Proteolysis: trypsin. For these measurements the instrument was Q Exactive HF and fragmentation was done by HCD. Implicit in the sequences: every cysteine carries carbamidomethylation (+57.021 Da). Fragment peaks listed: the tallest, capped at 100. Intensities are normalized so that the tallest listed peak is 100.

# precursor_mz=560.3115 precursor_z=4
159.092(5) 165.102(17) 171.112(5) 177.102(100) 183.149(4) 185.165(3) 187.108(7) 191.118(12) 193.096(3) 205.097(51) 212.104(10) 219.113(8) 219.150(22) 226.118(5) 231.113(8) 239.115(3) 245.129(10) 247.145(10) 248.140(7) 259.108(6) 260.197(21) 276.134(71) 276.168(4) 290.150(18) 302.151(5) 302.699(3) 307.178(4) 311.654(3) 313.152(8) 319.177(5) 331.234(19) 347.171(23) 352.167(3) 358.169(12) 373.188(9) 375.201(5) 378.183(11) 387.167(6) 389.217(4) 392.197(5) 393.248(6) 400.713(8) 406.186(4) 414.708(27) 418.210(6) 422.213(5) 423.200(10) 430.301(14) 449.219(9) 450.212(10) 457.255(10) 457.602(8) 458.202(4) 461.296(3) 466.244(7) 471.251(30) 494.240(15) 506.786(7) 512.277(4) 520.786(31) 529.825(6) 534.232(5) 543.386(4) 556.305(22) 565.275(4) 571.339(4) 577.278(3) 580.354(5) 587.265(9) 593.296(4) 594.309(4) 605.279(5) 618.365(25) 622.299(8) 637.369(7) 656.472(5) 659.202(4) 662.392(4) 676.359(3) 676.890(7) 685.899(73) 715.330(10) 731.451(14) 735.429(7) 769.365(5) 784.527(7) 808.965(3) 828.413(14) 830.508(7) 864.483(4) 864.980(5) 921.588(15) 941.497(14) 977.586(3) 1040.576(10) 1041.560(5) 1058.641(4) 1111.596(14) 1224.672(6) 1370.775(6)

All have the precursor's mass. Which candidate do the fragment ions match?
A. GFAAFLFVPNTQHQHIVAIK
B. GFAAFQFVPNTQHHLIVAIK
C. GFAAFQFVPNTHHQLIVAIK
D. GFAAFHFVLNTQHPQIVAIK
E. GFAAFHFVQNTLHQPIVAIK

C, which is GFAAFQFVPNTHHQLIVAIK. b and y ions matched: 8 for A, 20 for B, 23 for C, 8 for D and 8 for E.

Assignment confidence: confident
Ion assignments: a2 (177.102), y12²⁺ (685.899), b3 (276.134), b2 (205.097), b4 (347.171), internal FV-CO (219.150), y2 (260.197), y3 (331.234), internal FAA (290.150), b5 (494.240), y8 (921.588), y4 (430.301), internal FA-CO (191.118), internal PNTHHQ (715.330), internal PNTH (450.212), internal FQF (423.200), internal FV (247.145), internal PN (212.104), internal PNTHH (587.265), internal FA (219.113), y12³⁺ (457.602), internal PNT (313.152), b6 (622.299), y7 (784.527), y13²⁺ (735.429), y11²⁺ (637.369), y12-H2O²⁺ (676.890), a3 (248.140), a5 (466.244), internal AAFQ (418.210), y9²⁺ (529.825), y12 (1370.775), internal QFV (375.201), y6 (656.472), b7 (769.365), y10²⁺ (580.354), b6-NH3 (605.279), internal VA (171.112), y15-NH3²⁺ iso1 (864.980), a4 (319.177), y5 (543.386), y15-NH3²⁺ (864.483), y9 (1058.641), y10-H2O²⁺ (571.339), internal TH (239.115), y14²⁺ (808.965), y8²⁺ (461.296)